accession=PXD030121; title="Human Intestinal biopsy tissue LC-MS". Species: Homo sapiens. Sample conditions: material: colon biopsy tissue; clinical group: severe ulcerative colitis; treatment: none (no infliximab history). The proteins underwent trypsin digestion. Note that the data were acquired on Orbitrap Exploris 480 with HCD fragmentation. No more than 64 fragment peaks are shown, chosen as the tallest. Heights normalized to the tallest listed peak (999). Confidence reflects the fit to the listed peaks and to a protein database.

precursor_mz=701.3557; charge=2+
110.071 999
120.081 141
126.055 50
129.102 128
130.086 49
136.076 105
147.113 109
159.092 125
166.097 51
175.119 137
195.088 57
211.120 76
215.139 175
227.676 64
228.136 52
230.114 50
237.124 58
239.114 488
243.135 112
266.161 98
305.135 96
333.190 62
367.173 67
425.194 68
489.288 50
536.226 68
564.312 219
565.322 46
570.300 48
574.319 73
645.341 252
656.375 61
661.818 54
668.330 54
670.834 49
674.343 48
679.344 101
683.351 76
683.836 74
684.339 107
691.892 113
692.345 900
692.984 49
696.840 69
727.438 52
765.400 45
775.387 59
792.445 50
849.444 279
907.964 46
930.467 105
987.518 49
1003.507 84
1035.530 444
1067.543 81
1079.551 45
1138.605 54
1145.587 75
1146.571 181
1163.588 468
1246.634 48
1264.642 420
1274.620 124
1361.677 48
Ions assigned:
y1: 175.119
y4: 564.312
y5: 679.344
y7: 849.444
y8: 1035.530
y9: 1163.588
y10: 1264.642
b2: 239.114
b3: 367.173
y6-NH3: 775.387
y9-H2O: 1145.587
y9-NH3: 1146.571
y10-H2O: 1246.634
b4-NH3: 536.226
a2: 211.120
p-H2O 2+: 692.345
int. LE-CO: 215.139
int. TQ: 230.114
int. LE: 243.135
imm H: 110.071
imm F: 120.081
imm W: 159.092
Top candidate: HTQWGIDFLER
How sure: 90%
Modified residues: none | Cleavages seen: 7 of 10 | Protein's organism: Homo sapiens | Residues the ladder does not order: G5-I6, F8-E10